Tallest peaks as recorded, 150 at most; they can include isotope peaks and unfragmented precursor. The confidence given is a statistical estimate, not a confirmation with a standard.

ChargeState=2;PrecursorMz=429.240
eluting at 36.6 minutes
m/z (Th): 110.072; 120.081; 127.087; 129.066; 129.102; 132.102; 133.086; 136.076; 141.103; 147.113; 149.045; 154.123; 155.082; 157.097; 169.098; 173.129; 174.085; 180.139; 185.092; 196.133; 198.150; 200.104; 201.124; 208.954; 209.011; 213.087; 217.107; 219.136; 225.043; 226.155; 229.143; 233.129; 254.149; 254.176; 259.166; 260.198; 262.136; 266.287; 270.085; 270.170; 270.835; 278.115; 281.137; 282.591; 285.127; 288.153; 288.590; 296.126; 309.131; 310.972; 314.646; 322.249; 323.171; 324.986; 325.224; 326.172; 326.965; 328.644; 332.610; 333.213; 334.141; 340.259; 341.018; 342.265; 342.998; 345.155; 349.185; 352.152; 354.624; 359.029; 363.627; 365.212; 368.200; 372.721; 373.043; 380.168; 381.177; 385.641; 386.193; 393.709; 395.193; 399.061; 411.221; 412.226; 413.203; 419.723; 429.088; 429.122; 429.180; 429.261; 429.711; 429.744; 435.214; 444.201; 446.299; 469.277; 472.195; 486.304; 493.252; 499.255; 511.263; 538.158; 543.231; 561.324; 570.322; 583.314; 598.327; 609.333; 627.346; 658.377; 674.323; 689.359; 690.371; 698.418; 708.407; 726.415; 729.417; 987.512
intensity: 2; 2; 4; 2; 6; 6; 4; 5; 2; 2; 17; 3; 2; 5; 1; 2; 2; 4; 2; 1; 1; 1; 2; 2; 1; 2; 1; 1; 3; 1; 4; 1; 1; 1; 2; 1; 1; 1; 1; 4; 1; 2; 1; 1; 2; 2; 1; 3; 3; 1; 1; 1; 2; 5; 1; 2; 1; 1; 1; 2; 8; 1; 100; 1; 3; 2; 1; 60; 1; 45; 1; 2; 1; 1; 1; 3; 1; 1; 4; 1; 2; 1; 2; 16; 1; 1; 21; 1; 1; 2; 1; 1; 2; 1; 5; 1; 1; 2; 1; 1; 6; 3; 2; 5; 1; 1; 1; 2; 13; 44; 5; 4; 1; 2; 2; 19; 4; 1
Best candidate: GAAPDISVK
Chance of being right: 0.90
PTMs: none
Calculated mass: 856.4654 Da
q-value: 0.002
Source protein: Neuroblast differentiation-associated protein AHNAK (AHNAK, Q09666)
Position in protein: 5536-5544
Precursor neutral mass: 856.465 Da
Peak assignments:
b2	129.07
y1-H2O	129.10
y1	147.11
b3	200.10
y3	333.21
y7(2+)	365.21
y4	446.30
y5	561.32
y6	658.38
y7	729.42

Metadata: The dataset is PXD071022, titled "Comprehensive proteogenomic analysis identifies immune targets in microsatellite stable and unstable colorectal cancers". The sample was taken from Homo sapiens. Recorded for this sample: material: primary tumor tissue (colon); clinical group: gastrointestinal stromal tumor; extract: HLA class I peptides (W6/32 immunoprecipitation). Keep in mind that nobody digested this sample with a protease before measuring it. Source instrument: Orbitrap Ascend.